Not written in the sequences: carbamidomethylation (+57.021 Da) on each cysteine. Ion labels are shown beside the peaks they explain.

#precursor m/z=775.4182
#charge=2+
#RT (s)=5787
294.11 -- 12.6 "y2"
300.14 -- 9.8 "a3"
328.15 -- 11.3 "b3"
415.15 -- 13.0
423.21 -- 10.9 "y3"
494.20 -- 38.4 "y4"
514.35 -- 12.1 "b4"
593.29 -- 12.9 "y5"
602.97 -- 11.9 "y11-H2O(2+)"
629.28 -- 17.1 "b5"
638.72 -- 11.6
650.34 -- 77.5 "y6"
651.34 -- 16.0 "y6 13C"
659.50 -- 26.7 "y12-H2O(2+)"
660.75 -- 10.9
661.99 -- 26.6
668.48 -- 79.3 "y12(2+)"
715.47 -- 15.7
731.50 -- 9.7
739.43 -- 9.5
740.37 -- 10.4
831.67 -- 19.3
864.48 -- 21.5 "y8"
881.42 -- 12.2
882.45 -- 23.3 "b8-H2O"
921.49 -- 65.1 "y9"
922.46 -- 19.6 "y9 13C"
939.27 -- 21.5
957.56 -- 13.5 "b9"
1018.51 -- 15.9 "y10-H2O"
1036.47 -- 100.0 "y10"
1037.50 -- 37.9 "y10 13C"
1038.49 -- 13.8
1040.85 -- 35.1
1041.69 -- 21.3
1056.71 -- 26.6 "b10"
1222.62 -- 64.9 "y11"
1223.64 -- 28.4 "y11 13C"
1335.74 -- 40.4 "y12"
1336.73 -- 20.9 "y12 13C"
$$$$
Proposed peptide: TILWN(+0.98)GTLGVAEFK (secure)
Modified residues: deamidation on N5
Calculated mass: 1548.8188 Da
Error: +2.0 ppm
Cleavages seen: 10 of 13
Source protein: Phosphoglycerate kinase (pgk, Q7WZ28)
Location: 321-334
Species: Mesomycoplasma hyopneumoniae
Residues the ladder does not order: T1-I2, T7-L8, F13-K14

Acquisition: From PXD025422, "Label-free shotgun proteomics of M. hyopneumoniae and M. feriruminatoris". Species listed for the study: Mesomycoplasma hyopneumoniae 232 and Mycoplasma feriruminatoris. Conditions of this sample: strain: 232; material: cells; medium: Hayflick medium without glucose with 0.5% sodium pyruvate; time: 48 h growth. Protein digestion was performed with trypsin. Spectra were acquired by CID fragmentation; the instrument was LTQ Orbitrap Velos. Fragment tolerance: 0.5 m/z.